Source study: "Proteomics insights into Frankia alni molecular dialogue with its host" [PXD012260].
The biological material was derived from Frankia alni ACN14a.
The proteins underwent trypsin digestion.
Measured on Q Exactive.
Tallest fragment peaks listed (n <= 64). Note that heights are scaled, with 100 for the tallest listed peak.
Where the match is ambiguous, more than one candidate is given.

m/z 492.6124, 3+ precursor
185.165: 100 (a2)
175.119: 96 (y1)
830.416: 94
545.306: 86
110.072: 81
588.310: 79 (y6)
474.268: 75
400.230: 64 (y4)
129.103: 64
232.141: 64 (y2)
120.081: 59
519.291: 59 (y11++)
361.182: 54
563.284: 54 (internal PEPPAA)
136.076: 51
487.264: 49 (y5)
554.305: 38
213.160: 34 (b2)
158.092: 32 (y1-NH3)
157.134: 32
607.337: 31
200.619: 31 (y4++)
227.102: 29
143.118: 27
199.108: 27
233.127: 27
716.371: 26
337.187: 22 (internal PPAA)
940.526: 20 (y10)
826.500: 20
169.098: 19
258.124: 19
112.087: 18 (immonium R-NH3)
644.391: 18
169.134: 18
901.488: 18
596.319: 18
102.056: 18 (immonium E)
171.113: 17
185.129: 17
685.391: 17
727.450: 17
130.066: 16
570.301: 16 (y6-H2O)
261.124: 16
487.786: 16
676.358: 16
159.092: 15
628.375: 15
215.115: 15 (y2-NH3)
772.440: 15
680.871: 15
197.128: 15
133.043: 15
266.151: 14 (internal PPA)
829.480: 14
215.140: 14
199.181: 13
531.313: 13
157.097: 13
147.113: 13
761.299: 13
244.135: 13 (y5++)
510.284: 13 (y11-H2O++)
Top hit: LVPEPPAAITSPAGR, probability 0.99
Formula: C66H110N18O20; Monoisotopic mass: 1474.8144 Da; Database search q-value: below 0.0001; Source protein: Valine--tRNA ligase (valS, Q0RP11); Organism: Frankia alni